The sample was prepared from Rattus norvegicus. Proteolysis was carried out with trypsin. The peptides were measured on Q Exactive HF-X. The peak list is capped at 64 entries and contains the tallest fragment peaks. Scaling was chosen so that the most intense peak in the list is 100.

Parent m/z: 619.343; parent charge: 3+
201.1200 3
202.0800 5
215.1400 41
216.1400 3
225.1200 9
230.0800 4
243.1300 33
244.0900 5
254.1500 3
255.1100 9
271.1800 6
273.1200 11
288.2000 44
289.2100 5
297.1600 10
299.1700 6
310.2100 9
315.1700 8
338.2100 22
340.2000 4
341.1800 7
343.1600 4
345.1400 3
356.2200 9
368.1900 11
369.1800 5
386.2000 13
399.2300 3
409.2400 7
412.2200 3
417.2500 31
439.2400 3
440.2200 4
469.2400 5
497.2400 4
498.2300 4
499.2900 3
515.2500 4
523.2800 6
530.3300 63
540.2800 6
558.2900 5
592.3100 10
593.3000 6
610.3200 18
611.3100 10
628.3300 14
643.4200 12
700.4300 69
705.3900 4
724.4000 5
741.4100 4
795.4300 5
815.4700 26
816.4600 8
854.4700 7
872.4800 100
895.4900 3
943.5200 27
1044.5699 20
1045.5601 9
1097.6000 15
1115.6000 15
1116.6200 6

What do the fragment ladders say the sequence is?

Precursor (3+) at m/z 619.343: neutral mass 1855.007 Da.

Series: y; read from: C-terminus; start: water plus a proton (19.018):
y2 288.2000: +269.1822 = a gap (could be L/I + R, in either order)
y3 417.2500: +129.0500 = E
y4 530.3300: +113.0800 = L/I
y5 643.4200: +113.0900 = L/I
y6 700.4300: +57.0100 = G
y7 815.4700: +115.0400 = D
y8 872.4800: +57.0100 = G
y9 943.5200: +71.0400 = A
y10 1044.5699: +101.0499 = T
y11 1115.6000: +71.0301 = A
Going from the last y ion to the whole peptide (MH+): 740.41 = a gap (residues unknown)

Take a proton (1.007) as the start and read the b series from the N-terminus:
b2 243.1300: +242.1227 = a gap (could be E + L/I, or K + N, in either order)
b3 356.2200: +113.0900 = L/I
b(n) 628.3300: +272.1100 = a gap (residues unknown)
b(n) 741.4100: +113.0800 = L/I

Putting the steps together: {242.1227}L{272.1100}LATAGDGLLE{269.1822}. This is not a full sequence. Mass does not tell L from I, so L stands for either.

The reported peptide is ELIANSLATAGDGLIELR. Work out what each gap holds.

242.1227 = EL (calculated 242.127)
272.1100 = ANS (calculated 272.112)
269.1822 = LR (calculated 269.185)
The peptide's calculated mass is 1855.005 Da.

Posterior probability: 99%
Ion assignments: y(2) = 288.2000 | y(3) = 417.2500 | y(4) = 530.3300 | y(5) = 643.4200 | y(6) = 700.4300 | y(7) = 815.4700 | y(8) = 872.4800 | y(9) = 943.5200 | y(10) = 1044.5699 | y(11) = 1115.6000 | b(2) = 243.1300 | b(3) = 356.2200 | b(6) = 628.3300 | b(7) = 741.4100 | y(2)-NH3 = 271.1800 | y(3)-H2O = 399.2300 | y(8)-H2O = 854.4700 | y(11)-H2O = 1097.6000 | b(2)-H2O = 225.1200 | b(3)-H2O = 338.2100 | b(4)-H2O = 409.2400 | b(5)-H2O = 523.2800 | b(6)-H2O = 610.3200 | b(6)-NH3 = 611.3100 | b(7)-NH3 = 724.4000 | b(8)-NH3 = 795.4300 | b(9)-H2O = 895.4900 | a(2) = 215.1400 | int. NS = 202.0800 | int. ANS-H2O = 255.1100 | int. ANS = 273.1200 | int. IAN = 299.1700 | int. GDGL = 343.1600 | int. TAGD = 345.1400 | int. IANS = 386.2000